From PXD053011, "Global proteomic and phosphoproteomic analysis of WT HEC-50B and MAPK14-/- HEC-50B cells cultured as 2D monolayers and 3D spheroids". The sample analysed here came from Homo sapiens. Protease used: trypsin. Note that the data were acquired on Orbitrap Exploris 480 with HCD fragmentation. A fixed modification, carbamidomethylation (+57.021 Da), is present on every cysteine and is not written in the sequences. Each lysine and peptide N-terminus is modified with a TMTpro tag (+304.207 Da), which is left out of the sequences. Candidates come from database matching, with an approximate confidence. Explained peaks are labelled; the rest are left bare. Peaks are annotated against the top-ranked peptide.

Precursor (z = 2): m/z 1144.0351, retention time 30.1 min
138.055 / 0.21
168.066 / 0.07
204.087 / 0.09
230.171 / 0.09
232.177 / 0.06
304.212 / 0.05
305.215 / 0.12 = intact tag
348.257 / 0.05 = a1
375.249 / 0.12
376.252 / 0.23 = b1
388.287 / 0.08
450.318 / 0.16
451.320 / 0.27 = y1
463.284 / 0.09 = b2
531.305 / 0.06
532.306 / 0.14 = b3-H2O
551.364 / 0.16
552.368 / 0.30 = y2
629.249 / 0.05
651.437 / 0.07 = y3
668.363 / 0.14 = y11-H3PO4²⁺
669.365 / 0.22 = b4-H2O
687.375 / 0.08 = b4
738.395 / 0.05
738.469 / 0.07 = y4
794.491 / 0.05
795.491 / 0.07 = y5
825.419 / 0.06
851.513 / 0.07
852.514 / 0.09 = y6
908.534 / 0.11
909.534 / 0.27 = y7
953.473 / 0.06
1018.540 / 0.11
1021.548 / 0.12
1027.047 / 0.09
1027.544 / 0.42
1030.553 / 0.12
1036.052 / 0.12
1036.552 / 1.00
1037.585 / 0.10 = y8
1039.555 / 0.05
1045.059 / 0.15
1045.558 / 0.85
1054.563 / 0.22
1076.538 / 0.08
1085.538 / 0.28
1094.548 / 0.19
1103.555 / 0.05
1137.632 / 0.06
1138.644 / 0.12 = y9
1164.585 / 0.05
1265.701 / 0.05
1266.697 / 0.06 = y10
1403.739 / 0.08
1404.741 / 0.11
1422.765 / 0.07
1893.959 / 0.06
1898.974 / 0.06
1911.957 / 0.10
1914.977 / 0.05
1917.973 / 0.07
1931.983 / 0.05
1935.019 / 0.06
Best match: ASSHS(ph)S(ph)QTQGGGSVTK - 0.55 / ASS(ph)HSS(ph)QTQGGGSVTK - 0.30 / ASS(ph)HS(ph)SQTQGGGSVTK - 0.15
Protein: Prelamin-A/C (LMNA, P02545) | Residues: 402-417 | Precursor neutral mass: 2286.056 Da